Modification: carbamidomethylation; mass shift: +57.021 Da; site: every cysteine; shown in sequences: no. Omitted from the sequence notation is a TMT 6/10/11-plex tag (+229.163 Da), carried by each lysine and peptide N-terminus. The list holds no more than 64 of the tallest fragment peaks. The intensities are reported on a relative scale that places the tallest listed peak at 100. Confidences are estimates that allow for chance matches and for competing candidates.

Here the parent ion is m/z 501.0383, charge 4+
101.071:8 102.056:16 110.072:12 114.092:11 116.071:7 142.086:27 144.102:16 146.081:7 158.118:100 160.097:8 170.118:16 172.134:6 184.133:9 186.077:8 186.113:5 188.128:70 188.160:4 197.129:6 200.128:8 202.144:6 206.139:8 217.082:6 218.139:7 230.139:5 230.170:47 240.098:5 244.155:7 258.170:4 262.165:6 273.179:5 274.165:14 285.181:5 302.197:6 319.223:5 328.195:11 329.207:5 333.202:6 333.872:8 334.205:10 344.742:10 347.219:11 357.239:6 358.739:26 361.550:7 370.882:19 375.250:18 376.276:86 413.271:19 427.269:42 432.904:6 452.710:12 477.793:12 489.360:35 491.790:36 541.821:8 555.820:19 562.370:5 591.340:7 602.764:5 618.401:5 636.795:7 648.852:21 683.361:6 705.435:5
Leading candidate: KEHEQADSEIK (very high, 99%)
PTMs: only the fixed ones
Mass error: +4.7 ppm
Backbone bonds with an ion: 9 of 10
Protein: Thyroid hormone receptor interactor 11 (Trip11, B2RY51)
Taxon: Mus musculus
Precursor neutral mass: 2000.124 Da
Order taken from the database: K1-E2
Peaks accounted for:
101.071 8 immonium Q
102.056 16 immonium E
110.072 12 immonium H
114.092 11 ?
116.071 7 ?
142.086 27 ?
144.102 16 ?
146.081 7 ?
158.118 100 ?
160.097 8 ?
170.118 16 ?
172.134 6 ?
184.133 9 ?
186.077 8 ?
186.113 5 ?
188.128 70 ?
188.160 4 ?
197.129 6 ?
200.128 8 ?
202.144 6 ?
206.139 8 ?
217.082 6 ?
218.139 7 ?
230.139 5 ?
230.170 47 cleaved tag
240.098 5 ?
244.155 7 ?
258.170 4 ?
262.165 6 ?
273.179 5 ?
274.165 14 ?
285.181 5 b(3)+++
302.197 6 ?
319.223 5 ?
328.195 11 b(4)+++
329.207 5 ?
333.202 6 ?
333.872 8 ?
334.205 10 ?
344.742 10 ?
347.219 11 ?
357.239 6 ?
358.739 26 b(2)++
361.550 7 ?
370.882 19 b(5)+++
375.250 18 ?
376.276 86 y(1)
413.271 19 ?
427.269 42 b(3)++
432.904 6 b(7)+++
452.710 12 ?
477.793 12 ?
489.360 35 y(2)
491.790 36 b(4)++
541.821 8 ?
555.820 19 b(5)++
562.370 5 ?
591.340 7 b(6)++
602.764 5 ?
618.401 5 y(3)
636.795 7 ?
648.852 21 b(7)++
683.361 6 b(8)-H2O++
705.435 5 y(4)

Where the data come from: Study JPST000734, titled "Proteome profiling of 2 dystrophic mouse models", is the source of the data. organism=Mus musculus. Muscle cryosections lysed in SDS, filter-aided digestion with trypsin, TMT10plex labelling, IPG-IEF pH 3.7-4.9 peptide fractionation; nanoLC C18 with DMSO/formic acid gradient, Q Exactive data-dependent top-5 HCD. Digestion protease: trypsin. Instrument = Q Exactive; fragmentation = HCD.